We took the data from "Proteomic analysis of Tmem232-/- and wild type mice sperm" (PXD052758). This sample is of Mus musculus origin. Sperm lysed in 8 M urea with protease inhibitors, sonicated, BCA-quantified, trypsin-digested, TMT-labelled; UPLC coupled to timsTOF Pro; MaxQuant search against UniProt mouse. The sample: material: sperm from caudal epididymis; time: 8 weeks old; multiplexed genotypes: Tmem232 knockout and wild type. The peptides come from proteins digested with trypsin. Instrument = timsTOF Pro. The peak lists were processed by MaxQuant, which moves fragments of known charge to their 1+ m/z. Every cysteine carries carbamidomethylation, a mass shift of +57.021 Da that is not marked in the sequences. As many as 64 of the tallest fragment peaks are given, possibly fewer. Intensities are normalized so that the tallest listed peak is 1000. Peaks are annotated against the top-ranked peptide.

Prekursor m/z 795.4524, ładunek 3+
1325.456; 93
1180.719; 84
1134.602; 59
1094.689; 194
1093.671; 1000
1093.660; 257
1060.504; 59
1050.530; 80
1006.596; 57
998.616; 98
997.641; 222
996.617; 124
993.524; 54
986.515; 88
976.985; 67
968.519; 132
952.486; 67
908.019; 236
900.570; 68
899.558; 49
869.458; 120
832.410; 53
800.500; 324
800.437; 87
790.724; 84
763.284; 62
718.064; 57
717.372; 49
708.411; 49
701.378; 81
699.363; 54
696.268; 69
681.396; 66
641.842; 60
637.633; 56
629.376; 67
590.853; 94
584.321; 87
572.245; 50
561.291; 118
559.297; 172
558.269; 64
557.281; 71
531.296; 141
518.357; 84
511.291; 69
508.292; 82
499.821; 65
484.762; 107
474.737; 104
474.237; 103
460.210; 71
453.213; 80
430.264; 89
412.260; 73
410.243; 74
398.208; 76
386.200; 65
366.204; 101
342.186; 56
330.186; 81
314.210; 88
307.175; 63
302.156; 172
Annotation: 302.16 (b3) | 314.21 (int(SIL)) | 531.30 (a6) | 559.30 (b6) | 590.85 (y12²⁺) | 800.44 (b9) | 800.50 (y8) | 869.46 (b10-H2O) | 899.56 (y9) | 968.52 (b11-H2O) | 986.52 (b11) | 996.62 (y10) | 1093.67 (y11) | 1180.72 (y12)
Proposed peptide: GMLTGVIAGSVFASPPVGSILAAIR
P(correct): 90%
PTMs: none | Calculated mass: 2383.3297 Da | Precursor mass error: +2.4 ppm | Explained intensity: 39% | Bonds covered: 9 of 24 | From protein: Triokinase/FMN cyclase (Tkfc, Q8VC30) | Protein positions: 70-94 | Organism: Mus musculus | Measured neutral mass: 2383.335 Da | Order taken from the database: G1-L3, T4-V6, I7-G9, S10-V11, F12-A13, G18-R25